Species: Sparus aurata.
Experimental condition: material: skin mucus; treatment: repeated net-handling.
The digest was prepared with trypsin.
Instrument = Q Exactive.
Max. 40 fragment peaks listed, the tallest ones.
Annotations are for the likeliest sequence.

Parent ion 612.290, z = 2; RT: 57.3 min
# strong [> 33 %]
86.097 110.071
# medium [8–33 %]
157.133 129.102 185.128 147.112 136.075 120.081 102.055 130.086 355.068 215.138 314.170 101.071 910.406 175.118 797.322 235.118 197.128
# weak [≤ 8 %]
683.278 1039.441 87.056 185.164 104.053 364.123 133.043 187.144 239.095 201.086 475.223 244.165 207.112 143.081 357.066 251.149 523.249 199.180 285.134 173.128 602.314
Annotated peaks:
ion	m/z
y1 +K	147.112
y4 +NFD	523.249
y5 +C[Carbamidomethyl]	683.278
y6 +N	797.322
y7 +L	910.406
y8 +E	1039.441
b2 +LA	185.128
b3 +E	314.170
y1-18	129.102
y1-17	130.086
a2	157.133
internal AE	201.086
immonium L/I	86.097
immonium N	87.056
immonium E	102.055
immonium F	120.081
immonium C(cam)	133.043
First choice: LAELNC[Carbamidomethyl]NFDK 99%
Chemical formula: C52H82N14O18S
Calculated mass: 1222.5652 Da
Explained intensity: 59%
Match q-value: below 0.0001
Order not fixed by the main ion series: L1-A2, N7-D9